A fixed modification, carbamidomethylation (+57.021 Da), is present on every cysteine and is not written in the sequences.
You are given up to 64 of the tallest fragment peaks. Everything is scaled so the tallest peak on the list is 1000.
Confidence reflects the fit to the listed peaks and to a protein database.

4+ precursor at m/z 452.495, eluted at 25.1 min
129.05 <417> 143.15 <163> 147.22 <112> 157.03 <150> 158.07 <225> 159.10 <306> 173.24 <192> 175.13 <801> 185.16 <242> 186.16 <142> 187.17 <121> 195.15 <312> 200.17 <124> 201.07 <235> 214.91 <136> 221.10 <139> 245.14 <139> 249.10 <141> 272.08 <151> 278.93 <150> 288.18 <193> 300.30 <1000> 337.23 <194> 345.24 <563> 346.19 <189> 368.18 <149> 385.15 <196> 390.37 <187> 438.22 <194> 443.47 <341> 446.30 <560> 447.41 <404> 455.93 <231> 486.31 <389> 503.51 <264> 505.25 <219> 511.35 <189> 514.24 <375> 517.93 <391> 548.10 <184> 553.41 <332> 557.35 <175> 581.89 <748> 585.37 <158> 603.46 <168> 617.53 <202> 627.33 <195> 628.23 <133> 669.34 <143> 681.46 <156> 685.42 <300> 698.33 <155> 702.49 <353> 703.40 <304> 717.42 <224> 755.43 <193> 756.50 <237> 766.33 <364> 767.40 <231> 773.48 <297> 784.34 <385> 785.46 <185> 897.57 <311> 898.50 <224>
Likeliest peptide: IDREIAAQHAGAQTGIR (99%)
PTMs: none
Explained intensity: 43%
Organism: Mycolicibacterium smegmatis
Identified fragments: 175.13 is y(1), 581.89 is b(11)²⁺, 345.24 is y(3), 446.30 is y(4), 517.93 is b(9)²⁺, 514.24 is b(4), 702.49 is y(7), 553.41 is b(10)²⁺, 897.57 is b(8), 773.48 is y(8), 201.07 is a(2), 455.93 is y(9)²⁺, 158.07 is y(1)-NH3, 898.50 is b(8) 13C, 617.53 is b(12)²⁺, 385.15 is b(3) or b(7)²⁺, 627.33 is b(5), 288.18 is y(2), 173.24 is y(3)²⁺, 557.35 is y(5)-NH3, 681.46 is b(13)²⁺ or b(6)-NH3, 698.33 is b(6), 368.18 is b(3)-NH3

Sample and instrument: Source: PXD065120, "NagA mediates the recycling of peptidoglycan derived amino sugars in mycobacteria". This sample is of Mycolicibacterium smegmatis origin. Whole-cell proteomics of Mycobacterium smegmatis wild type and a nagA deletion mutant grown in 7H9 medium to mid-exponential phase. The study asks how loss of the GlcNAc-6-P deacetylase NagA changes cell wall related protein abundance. The sample: material: whole cells; medium: Middlebrook 7H9; time: mid-exponential phase (OD600 0.8); genotype: nagA deletion mutant. Proteins were digested with trypsin. Measurements were performed with Orbitrap Fusion as the instrument. Expect fragment mass errors of up to 0.5 m/z.